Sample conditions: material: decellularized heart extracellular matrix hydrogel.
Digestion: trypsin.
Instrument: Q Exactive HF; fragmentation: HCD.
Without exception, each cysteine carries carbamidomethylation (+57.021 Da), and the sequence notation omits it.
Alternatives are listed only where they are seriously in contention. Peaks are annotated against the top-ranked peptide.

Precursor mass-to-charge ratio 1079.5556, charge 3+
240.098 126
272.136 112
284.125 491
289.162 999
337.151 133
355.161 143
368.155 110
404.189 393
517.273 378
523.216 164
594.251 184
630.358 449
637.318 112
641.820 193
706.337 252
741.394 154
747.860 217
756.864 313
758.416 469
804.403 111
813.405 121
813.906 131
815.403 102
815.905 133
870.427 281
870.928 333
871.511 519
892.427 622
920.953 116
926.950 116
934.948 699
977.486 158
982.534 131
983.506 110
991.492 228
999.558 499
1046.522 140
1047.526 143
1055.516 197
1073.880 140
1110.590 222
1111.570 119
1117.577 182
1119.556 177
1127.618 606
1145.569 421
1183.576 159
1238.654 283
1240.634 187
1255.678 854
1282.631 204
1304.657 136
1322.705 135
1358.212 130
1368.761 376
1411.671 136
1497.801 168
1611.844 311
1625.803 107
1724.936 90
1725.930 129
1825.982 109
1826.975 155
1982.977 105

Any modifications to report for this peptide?
Yes, it bears cyclisation to pyroglutamate on the N-terminus.

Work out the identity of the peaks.
240.098 [b2], 272.136 [y2-17], 284.125 [PAD internal], 289.162 [y2], 337.151 [b3], 355.161 [PADA internal], 368.155 [HET internal], 404.189 [y3], 517.273 [y4], 523.216 [b5], 594.251 [b6], 630.358 [y5], 641.820 [b13^2+], 706.337 [b14^2+], 741.394 [y6-17], 747.860 [b15-18^2+], 756.864 [b15^2+], 758.416 [y6], 804.403 [b16-18^2+], 813.405 [b16^2+], 813.906 [b16^2+ isotope], 870.427 [b17^2+], 870.928 [b17^2+ isotope], 892.427 [b9], 934.948 [b18^2+], 982.534 [y8-17], 991.492 [b19^2+], 999.558 [y8], 1055.516 [b20^2+], 1073.880 [parent-17^3+], 1110.590 [y9-17], 1117.577 [a12], 1119.556 [b21^2+], 1127.618 [y9], 1145.569 [b12], 1183.576 [b22^2+], 1238.654 [y10-17], 1255.678 [y10], 1282.631 [b13], 1368.761 [y11], 1411.671 [b14], 1497.801 [y12], 1611.844 [y13], 1625.803 [b16], 1724.936 [y14], 1725.930 [y14 isotope], 1825.982 [y15], 1826.975 [y15 isotope]

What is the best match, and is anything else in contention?
[Gln->pyro-Glu]-QQPADAAARPGVHETLNEIQQQLQLLDNR (almost certain, 99%)

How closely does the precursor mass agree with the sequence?
Calculated m/z: 1079.5517; error: +3.6 ppm.

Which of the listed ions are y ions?
y2, y3, y4, y5, y6, y8, y9, y10, y11, y12, y13, y14 and y15.

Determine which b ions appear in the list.
b2, b3, b5, b6, b9, b12, b13, b14, b15, b16, b17, b18, b19, b20, b21 and b22.

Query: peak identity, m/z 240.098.
mz=240.098; ion=b2; description=the first 2 residues (QQ), charge 1+